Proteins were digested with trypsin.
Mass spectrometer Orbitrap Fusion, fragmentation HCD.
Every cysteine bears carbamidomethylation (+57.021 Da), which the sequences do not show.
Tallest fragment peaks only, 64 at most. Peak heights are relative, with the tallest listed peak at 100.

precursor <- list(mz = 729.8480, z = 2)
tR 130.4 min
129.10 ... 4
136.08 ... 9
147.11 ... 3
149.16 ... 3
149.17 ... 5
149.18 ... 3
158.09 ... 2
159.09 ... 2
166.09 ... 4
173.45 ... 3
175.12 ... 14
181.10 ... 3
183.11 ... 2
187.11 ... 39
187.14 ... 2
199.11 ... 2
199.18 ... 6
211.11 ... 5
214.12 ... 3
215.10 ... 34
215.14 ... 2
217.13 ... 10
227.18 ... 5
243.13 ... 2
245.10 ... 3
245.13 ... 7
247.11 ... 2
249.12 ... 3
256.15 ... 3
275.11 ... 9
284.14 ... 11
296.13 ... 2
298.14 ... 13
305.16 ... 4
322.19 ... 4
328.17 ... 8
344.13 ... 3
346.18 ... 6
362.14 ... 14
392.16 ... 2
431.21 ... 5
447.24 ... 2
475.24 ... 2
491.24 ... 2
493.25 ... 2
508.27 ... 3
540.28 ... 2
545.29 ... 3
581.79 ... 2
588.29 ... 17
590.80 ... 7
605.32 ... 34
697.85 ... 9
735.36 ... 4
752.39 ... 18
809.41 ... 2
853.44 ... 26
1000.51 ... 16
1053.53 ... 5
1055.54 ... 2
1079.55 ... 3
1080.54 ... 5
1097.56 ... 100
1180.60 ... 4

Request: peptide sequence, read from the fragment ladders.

A neutral mass of 1457.681 Da follows from the precursor at m/z 729.8480 with charge 2+.

y series, read from the C-terminus, beginning at water plus a proton (19.018):
y1 175.12: +156.10 = R
y2 322.19: +147.07 = F
y3 508.27: +186.08 = W
y4 605.32: +97.05 = P
y5 752.39: +147.07 = F
y6 853.44: +101.05 = T
y7 1000.51: +147.07 = F
y8 1097.56: +97.05 = P
Last y ion to whole peptide (MH+): 361.13 = unidentified residues

With a proton (1.007) as the starting point, the b ladder from the N-terminus reads:
b2 215.10: +214.09 = a gap consistent with D + V
b3 362.14: +147.04 = M(+15.99)

Putting the steps together: (214.09 Da)M(ox)PFTFPWFR. This is not a full sequence.

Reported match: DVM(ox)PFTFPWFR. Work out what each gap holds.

214.09 Da is DV, whose residues add up to 214.095.
Calculated mass 1457.680 Da; observed 1457.681 Da.

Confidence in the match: 99%
Annotation: 1097.56 y8, 187.11 a2, 605.32 y4, 215.10 b2, 853.44 y6, 752.39 y5, 588.29 y4-NH3, 1000.51 y7, 362.14 b3, 175.12 y1, 298.14 b3-CH4SO, 284.14 int. PW, 217.13 int. PF-CO, 697.85 precursor-CH4SO(2+), 328.17 int. PFT-H2O, 245.13 int. PF, 346.18 int. PFT, 431.21 int. FPW, 1080.54 y8-NH3, 305.16 y2-NH3, 1180.60 y9-CH4SO, 735.36 y5-NH3, 322.19 y2, 1079.55 y8-H2O, 256.15 int. PW-CO, 344.13 b3-H2O, 245.10 int. M(ox)P, 508.27 y3, 249.12 int. FT, 247.11 int. VM(ox), 493.25 int. PFTF, 491.24 y3-NH3, 392.16 int. M(ox)PF, 159.09 imm W, 540.28 y8-H2O(2+), 158.09 y1-NH3